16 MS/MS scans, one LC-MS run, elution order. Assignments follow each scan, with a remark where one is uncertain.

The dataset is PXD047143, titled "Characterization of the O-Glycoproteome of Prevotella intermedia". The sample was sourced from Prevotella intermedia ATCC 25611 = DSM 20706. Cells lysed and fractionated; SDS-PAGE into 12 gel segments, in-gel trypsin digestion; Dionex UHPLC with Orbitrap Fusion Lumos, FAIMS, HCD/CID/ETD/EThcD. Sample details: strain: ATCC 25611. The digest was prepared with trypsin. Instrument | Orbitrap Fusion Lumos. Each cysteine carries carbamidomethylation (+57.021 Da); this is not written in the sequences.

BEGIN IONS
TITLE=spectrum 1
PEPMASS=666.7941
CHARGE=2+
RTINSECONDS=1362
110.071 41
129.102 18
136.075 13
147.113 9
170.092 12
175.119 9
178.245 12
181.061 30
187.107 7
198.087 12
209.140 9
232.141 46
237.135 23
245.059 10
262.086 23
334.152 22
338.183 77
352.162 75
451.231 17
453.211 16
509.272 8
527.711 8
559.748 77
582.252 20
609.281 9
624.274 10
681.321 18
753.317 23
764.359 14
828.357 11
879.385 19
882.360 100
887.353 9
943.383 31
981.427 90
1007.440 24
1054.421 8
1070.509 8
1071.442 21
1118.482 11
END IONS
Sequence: DVHVEENYDGR, probability 0.99
Calculated mass: 1331.5742 Da
Cleavage: one end was not made by the enzyme
Matched peaks: 882.360: y7; 981.427: y8; 559.748: y9^2+; 352.162: b3; 232.141: y2; 110.071: H immonium; 753.317: y6; 237.135: int VH; 334.152: b3-H2O; 451.231: b4; 136.075: Y immonium; 1118.482: y9; 624.274: y5; 209.140: int VH-CO; 175.119: y1; 609.281: y10^2+; 187.107: a2

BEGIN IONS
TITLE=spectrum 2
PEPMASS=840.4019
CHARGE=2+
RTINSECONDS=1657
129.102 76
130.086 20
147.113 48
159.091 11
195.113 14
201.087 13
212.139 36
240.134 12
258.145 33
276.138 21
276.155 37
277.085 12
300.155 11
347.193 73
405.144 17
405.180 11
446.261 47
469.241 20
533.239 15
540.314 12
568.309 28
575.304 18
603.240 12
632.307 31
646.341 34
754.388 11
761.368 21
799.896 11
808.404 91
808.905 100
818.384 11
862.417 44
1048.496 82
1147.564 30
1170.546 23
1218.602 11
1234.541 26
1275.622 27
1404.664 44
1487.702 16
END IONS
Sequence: KM[Oxidation]EGAVWTN[Deamidated]AEVAEK, probability 0.99
Calculated mass: 1678.7872 Da
Matched peaks: 808.905: p-CH4SO^2+ isotope; 808.404: p-CH4SO^2+; 1048.496: y9; 129.102: y1-H2O; 347.193: y3; 147.113: y1; 446.261: y4; 862.417: y8; 276.155: y2; 212.139: b2-CH4SO; 646.341: y6; 258.145: y2-H2O; 632.307: b6; 1147.564: y10; 568.309: b6-CH4SO; 1275.622: y12; 1234.541: b11; 1170.546: b11-CH4SO; 761.368: y7; 276.138: b2; 130.086: y1-NH3; 469.241: b5-CH4SO; 575.304: y5; 405.144: int M[Oxidation]EGA; 1487.702: y14-CH4SO; 533.239: b5; 201.087: int AE; 277.085: int M[Oxidation]E; 159.091: W immonium; 818.384: b7; 754.388: b7-CH4SO; 300.155: int AEV; 1218.602: y11; 405.180: b3

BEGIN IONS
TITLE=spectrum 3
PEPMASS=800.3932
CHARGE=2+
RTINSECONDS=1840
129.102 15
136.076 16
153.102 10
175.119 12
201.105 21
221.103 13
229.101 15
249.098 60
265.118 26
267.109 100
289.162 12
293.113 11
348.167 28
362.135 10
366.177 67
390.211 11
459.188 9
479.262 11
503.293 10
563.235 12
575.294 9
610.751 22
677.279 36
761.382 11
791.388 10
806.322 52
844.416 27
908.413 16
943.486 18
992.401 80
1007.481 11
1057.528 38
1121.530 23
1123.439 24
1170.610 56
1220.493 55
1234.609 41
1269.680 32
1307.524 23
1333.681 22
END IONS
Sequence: EHVLNVME[Methyl]E[Methyl]TTGGR, probability 0.80; or something unlisted, probability 0.20
Matched peaks: 267.109: b2; 366.177: b3; 249.098: b2-H2O; 1234.609: y11; 348.167: b3-H2O; 1121.530: y10; 1333.681: y12; 908.413: y8; 175.119: y1; 289.162: y3; 1007.481: y9; 479.262: b4; 390.211: y4; 791.388: p-H2O^2+; 575.294: b5-H2O

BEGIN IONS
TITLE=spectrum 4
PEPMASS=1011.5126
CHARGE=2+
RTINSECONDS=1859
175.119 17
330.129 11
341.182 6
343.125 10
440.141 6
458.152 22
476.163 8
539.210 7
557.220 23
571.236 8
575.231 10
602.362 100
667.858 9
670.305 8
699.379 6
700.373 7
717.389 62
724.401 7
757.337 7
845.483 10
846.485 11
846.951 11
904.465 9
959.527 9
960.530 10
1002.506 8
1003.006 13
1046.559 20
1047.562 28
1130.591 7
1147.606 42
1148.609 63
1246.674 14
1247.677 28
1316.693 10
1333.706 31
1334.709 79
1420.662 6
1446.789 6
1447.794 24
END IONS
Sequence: VDDSGTISVTSNKN[Deamidated]GASVLR with an M+1 precursor, probability 0.80; or something unlisted, probability 0.20
Matched peaks: 602.362: y6; 1334.709: y13 isotope; 1148.609: y11 isotope; 717.389: y7; 1147.606: y11; 1333.706: y13; 1047.562: y10 isotope; 1247.677: y12 isotope; 1447.794: y14 isotope; 557.220: b6-H2O; 1046.559: y10; 175.119: y1; 1246.674: y12; 1003.006: p-NH3^2+ isotope; 330.129: b3; 846.485: y8 isotope; 575.231: b6; 960.530: y9 isotope; 845.483: y8; 959.527: y9; 1002.506: p-NH3^2+; 670.305: b7-H2O; 757.337: b8-H2O; 699.379: y7-H2O; 1446.789: y14

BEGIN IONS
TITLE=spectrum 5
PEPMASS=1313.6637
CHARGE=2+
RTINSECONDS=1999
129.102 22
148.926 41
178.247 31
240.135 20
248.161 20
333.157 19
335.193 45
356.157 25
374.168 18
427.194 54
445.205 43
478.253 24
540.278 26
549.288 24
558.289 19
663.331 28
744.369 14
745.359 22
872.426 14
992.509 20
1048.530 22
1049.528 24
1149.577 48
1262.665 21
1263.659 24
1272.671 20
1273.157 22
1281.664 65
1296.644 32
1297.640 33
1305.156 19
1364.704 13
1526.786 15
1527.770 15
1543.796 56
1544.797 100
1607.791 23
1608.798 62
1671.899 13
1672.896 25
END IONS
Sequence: GTNTAIGFQKPMTITGGGTLDVESTK with an M+2 precursor, probability 0.60; or something unlisted, probability 0.40
Matched peaks: 1544.797: b15-H2O isotope; 1543.796: b15-H2O; 427.194: b5-H2O; 335.193: y3; 445.205: b5; 540.278: b6-H2O; 356.157: b4-H2O; 745.359: b8-NH3; 129.102: y1-H2O; 248.161: y2; 558.289: b6; 333.157: int GFQ; 374.168: b4; 744.369: b8-H2O; 872.426: b9-H2O

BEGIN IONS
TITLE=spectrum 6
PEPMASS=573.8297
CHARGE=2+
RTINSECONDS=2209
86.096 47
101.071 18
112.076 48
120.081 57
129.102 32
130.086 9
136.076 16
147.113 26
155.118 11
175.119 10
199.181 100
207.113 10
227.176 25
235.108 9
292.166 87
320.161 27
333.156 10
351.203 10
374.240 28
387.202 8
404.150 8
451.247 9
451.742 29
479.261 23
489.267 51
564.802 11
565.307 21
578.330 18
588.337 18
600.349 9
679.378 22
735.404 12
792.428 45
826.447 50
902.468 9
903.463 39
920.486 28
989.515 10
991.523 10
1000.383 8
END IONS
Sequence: LIQGFVN[Deamidated]NLK, probability 0.98
Calculated mass: 1145.6445 Da
Matched peaks: 199.181: a2; 120.081: F immonium; 489.267: y4; 86.096: L/I immonium; 792.428: y7; 903.463: y8-NH3; 129.102: y1-H2O; 920.486: y8; 374.240: y3; 147.113: y1; 227.176: b2; 101.071: Q immonium; 588.337: y5; 735.404: y6; 333.156: int QGF; 130.086: y1-NH3

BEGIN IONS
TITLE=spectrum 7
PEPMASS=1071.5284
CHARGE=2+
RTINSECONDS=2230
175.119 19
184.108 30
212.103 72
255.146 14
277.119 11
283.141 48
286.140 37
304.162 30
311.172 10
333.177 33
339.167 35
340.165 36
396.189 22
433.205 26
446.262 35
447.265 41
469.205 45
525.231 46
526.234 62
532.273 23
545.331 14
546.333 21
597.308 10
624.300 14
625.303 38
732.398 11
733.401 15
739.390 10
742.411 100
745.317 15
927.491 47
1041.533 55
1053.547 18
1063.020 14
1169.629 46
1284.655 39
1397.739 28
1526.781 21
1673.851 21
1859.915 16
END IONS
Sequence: [Delta:H(2)C(2)]-NAAGEFELDKNGQPIVEER, probability 0.90
Calculated mass: 2141.0389 Da
Matched peaks: 742.411: y6; 212.103: b2; 1041.533: y9; 283.141: b3; 927.491: y8; 1169.629: y10; 469.205: b5; 1284.655: y11; 340.165: b4; 184.108: a2; 304.162: y2; 1397.739: y12; 433.205: y3; 532.273: y4; 1673.851: y14; 1526.781: y13; 175.119: y1; 1859.915: y16; 745.317: b7; 1063.020: p-NH3^2+; 255.146: a3; 277.119: int EF

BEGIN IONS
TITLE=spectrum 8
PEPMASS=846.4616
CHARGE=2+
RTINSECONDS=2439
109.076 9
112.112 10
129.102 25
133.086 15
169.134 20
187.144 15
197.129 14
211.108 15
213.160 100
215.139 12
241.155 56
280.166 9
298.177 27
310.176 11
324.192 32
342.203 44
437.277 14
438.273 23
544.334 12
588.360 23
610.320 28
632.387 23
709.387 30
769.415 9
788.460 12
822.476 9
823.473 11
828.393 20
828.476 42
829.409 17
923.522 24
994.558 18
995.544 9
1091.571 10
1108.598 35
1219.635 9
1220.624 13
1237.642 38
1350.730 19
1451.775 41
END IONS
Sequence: [Delta:H(2)C(2)]-TLTLENATIVGDKYK, probability 0.75; or something unlisted, probability 0.25
Matched peaks: 213.160: a2; 241.155: b2; 342.203: b3; 1451.775: y13; 1237.642: y11; 1108.598: y10; 324.192: b3-H2O; 709.387: y6; 610.320: y5; 129.102: y1-H2O; 923.522: y8; 438.273: y3; 1350.730: y12; 994.558: y9; 187.144: int LT-CO; 437.277: b4-H2O; 197.129: int LT-H2O; 1220.624: y11-NH3; 215.139: int LT; 310.176: y2; 1091.571: y10-NH3; 769.415: b7; 822.476: y7; 1219.635: y11-H2O

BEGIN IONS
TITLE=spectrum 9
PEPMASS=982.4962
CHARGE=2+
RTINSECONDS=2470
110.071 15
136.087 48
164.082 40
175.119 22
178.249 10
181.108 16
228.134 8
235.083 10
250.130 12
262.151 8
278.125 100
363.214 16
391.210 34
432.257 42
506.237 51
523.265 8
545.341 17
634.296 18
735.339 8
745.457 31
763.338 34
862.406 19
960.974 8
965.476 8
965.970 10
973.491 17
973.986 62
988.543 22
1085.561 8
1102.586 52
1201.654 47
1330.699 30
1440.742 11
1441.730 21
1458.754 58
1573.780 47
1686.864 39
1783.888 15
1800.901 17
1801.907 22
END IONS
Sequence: [Delta:H(2)C(2)]-HNLDQEVNNESLIGLSR, probability 0.90
Calculated mass: 1962.9759 Da
Matched peaks: 278.125: b2; 973.986: p-NH3^2+; 1458.754: y13; 1102.586: y10; 506.237: b4; 136.087: a1; 1201.654: y11; 1573.780: y14; 432.257: y4; 164.082: b1; 1686.864: y15; 763.338: b6; 391.210: b3; 745.457: y7; 1330.699: y12; 175.119: y1; 1801.907: y16 isotope; 988.543: y9; 1441.730: y13-NH3; 862.406: b7; 634.296: b5; 1800.901: y16; 973.491: p-H2O^2+; 545.341: y5; 363.214: a3; 1783.888: y16-NH3; 110.071: H immonium; 250.130: a2; 1440.742: y13-H2O; 228.134: int NL; 1085.561: y10-NH3; 735.339: a6; 262.151: y2

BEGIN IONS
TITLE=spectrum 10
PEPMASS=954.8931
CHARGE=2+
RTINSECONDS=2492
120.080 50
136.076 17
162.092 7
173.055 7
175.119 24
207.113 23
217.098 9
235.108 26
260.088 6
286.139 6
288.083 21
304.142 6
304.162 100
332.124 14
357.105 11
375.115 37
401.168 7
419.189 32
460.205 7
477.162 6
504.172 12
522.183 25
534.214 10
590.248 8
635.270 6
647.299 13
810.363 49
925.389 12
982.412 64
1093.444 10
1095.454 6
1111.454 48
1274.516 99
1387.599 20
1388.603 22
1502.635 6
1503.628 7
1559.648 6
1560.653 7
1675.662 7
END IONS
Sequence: FSN[Deamidated]GDIYEGDYLDDER, probability 0.99
Calculated mass: 1907.7697 Da
Matched peaks: 304.162: y2; 1274.516: y10; 982.412: y8; 120.080: F immonium; 810.363: y6; 1111.454: y9; 375.115: int SN[Deamidated]GD; 419.189: y3; 235.108: b2; 522.183: b5; 175.119: y1; 207.113: a2; 1388.603: y11 isotope; 288.083: int N[Deamidated]GD; 1387.599: y11; 136.076: Y immonium; 332.124: b3-H2O; 647.299: y5; 504.172: b5-H2O; 925.389: y7; 1093.444: y9-H2O; 534.214: y4; 217.098: b2-H2O; 401.168: int N[Deamidated]GDI; 1560.653: y13 isotope; 1503.628: y12 isotope; 173.055: int N[Deamidated]G; 1559.648: y13; 260.088: int SN[Deamidated]G; 286.139: int GDI; 635.270: b6; 1502.635: y12

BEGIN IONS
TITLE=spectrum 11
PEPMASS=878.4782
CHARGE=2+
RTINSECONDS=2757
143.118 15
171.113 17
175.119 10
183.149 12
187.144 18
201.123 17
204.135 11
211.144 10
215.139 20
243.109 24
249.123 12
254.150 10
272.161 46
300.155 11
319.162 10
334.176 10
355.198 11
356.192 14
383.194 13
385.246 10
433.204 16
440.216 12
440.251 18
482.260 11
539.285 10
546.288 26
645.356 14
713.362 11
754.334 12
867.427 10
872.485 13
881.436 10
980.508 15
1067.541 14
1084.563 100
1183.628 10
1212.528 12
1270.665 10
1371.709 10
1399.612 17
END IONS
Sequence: TLGLTSVPDNIVLNN[Deamidated]GK, probability 0.98
Calculated mass: 1754.9414 Da
Matched peaks: 1084.563: y10; 272.161: b3; 546.288: y5; 215.139: b2; 187.144: a2; 171.113: int LG; 433.204: y4; 143.118: int LG-CO; 980.508: b10-H2O; 1067.541: y10-NH3; 645.356: y6; 872.485: y8; 440.216: int PDNI; 204.135: y2; 385.246: b4; 1270.665: y12; 1183.628: y11; 254.150: b3-H2O; 319.162: y3; 1371.709: y13; 539.285: int PDNIV

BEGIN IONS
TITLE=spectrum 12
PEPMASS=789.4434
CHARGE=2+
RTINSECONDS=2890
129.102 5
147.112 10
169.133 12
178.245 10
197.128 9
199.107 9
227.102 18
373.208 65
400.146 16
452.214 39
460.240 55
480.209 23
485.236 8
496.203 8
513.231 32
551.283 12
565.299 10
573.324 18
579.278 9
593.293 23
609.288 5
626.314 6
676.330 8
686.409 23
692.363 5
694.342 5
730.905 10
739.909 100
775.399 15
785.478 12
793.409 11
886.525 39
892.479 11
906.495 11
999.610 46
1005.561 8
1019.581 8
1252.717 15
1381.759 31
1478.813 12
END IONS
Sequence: VPEN[Ammonia-loss]GVLTVLISPEK, probability 0.70; or something unlisted, probability 0.30
Matched peaks: 739.909: y14^2+; 373.208: y3; 460.240: y4; 999.610: y9; 886.525: y8; 452.214: a5; 1381.759: y13; 480.209: b5; 593.293: int PEN[Ammonia-loss]GVL; 686.409: y6; 573.324: y5; 227.102: int PE; 775.399: b8-H2O; 1252.717: y12; 551.283: a6; 169.133: a2; 1478.813: y14; 785.478: y7; 793.409: b8; 892.479: b9; 147.112: y1; 730.905: y14-H2O^2+; 197.128: b2; 199.107: int PE-CO; 579.278: b6; 1005.561: b10; 129.102: y1-H2O; 692.363: b7

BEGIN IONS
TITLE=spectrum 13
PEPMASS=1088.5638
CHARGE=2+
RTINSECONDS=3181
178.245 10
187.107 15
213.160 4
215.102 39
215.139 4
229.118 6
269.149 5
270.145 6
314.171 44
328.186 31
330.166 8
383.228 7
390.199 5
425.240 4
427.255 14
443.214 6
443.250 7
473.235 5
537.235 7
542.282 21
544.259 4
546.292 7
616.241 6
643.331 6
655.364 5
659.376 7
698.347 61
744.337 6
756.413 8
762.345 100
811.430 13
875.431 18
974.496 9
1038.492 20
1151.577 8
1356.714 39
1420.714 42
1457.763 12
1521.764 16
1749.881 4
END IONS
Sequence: DVVLDITPTAIYLPQM[Oxidation]GGEK, probability 0.99
Calculated mass: 2175.1133 Da
Cleavage: one end was not made by the enzyme
Matched peaks: 762.345: y7; 698.347: y7-CH4SO; 314.171: b3; 1420.714: y13; 215.102: b2; 1356.714: y13-CH4SO; 328.186: int VLD; 542.282: b5; 1038.492: y9; 875.431: y8; 1521.764: y14; 187.107: a2; 427.255: b4; 811.430: y8-CH4SO; 1457.763: y14-CH4SO; 974.496: y9-CH4SO; 330.166: int DIT; 756.413: b7; 1151.577: y10; 443.250: int LDIT; 537.235: y5; 383.228: int PTAI; 659.376: int PTAIYL; 546.292: int PTAIY; 616.241: int PQM[Oxidation]GGE; 229.118: int LD; 744.337: y7-H2O; 270.145: int PTA; 655.364: b6; 473.235: y5-CH4SO; 390.199: y4; 1749.881: y16; 213.160: int VL; 215.139: int IT

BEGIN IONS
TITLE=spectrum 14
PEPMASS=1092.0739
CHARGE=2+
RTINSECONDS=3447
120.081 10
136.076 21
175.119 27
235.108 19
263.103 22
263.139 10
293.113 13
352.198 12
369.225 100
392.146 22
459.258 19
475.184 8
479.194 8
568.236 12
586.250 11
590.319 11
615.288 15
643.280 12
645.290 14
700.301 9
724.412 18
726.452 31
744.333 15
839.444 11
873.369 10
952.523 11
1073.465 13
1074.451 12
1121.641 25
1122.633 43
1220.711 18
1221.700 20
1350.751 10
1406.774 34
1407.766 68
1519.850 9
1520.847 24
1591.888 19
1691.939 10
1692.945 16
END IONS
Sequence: DFEVTALGEVGLLN[Deamidated]NQIPPR, probability 0.95
Calculated mass: 2182.1270 Da
Matched peaks: 369.225: y3; 1407.766: y13; 1122.633: y10; 175.119: y1; 1520.847: y14; 263.103: b2; 392.146: b3; 1221.700: y11; 235.108: a2; 1591.888: y15; 724.412: y6; 1692.945: y16; 645.290: b6-H2O; 352.198: y3-NH3; 952.523: y8; 839.444: y7; 120.081: F immonium; 1350.751: y12

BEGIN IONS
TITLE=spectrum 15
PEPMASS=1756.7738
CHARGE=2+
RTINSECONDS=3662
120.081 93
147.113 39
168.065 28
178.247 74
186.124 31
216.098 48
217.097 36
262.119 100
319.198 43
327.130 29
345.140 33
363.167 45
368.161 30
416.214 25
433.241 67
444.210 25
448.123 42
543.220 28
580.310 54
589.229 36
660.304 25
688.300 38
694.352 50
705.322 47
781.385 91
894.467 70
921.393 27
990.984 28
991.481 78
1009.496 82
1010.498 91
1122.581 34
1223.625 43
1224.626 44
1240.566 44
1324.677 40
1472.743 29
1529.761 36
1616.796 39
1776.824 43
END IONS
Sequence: FNTENVTDMGSMFNFCSGFTTLDLSNFNTAK with an M+2 precursor, probability 0.98
Calculated mass: 3509.5214 Da
Matched peaks: 262.119: b2; 120.081: F immonium; 781.385: y7; 1010.498: y9 isotope; 1009.496: y9; 991.481: y9-H2O; 894.467: y8; 433.241: y4; 580.310: y5; 694.352: y6; 216.098: int NT; 705.322: b6; 363.167: b3; 1224.626: y11 isotope; 1223.625: y11; 319.198: y3; 1324.677: y12; 147.113: y1; 688.300: b6-NH3; 589.229: b5-NH3; 1122.581: y10; 345.140: int NTE; 327.130: int NTE-H2O; 921.393: b8; 444.210: int TENV; 416.214: y4-NH3

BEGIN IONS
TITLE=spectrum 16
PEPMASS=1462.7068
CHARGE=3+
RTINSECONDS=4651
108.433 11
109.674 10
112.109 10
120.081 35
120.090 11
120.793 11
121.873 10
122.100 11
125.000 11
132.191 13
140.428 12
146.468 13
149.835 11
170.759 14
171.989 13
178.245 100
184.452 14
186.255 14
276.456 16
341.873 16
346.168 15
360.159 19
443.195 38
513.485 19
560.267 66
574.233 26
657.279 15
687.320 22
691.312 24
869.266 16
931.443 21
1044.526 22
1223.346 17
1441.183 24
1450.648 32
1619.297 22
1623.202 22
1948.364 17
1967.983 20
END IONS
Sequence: VDFTPMVDMLMLLITFFMLCTSLSKPSTMELTMPSNDK with an M+1 precursor, probability 0.60; or something unlisted, probability 0.40
Matched peaks: 560.267: b5; 120.081: F immonium; 1450.648: y13; 691.312: b6